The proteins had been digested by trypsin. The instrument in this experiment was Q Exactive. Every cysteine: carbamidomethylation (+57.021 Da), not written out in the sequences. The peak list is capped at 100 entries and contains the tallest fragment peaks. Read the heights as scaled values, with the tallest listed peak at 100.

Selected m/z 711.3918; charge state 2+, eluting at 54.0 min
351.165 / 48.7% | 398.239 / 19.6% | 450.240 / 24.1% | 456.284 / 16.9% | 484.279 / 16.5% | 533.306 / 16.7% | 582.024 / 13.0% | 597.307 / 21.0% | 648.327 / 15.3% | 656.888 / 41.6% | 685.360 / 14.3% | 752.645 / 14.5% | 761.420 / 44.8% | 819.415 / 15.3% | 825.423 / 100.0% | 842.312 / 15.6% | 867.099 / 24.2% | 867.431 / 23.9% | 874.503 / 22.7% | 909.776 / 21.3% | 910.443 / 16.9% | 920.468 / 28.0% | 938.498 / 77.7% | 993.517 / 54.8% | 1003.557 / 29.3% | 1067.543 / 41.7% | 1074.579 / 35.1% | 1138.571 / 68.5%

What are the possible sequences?
GILAEILDFVM(ox)GK
How sure: 99%

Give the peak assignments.
y3 at 351.165, y4 at 450.240, y5 at 597.307, y7 at 825.423, y8 at 938.498, y9 at 1067.543, y10 at 1138.571, b5 at 484.279, y5-CH4SO at 533.306, y7-CH4SO at 761.420, y8-CH4SO at 874.503, y10-CH4SO at 1074.579, a5 at 456.284

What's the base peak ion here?
The peak at m/z 825.423 is the ion y7, which here means the last 7 residues (LDFVMGK), charge 1+.

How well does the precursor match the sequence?
The mass error is +3.8 ppm, as the calculated m/z is 711.3891.

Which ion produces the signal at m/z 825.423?
m/z 825.423: y7, the last 7 residues (LDFVMGK), charge 1+.

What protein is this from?
Protein LUTEIN DEFICIENT 5, chloroplastic (CYP97A3, Q93VK5), residues 175 to 187; the same sequence is also encoded elsewhere (other genes: 1).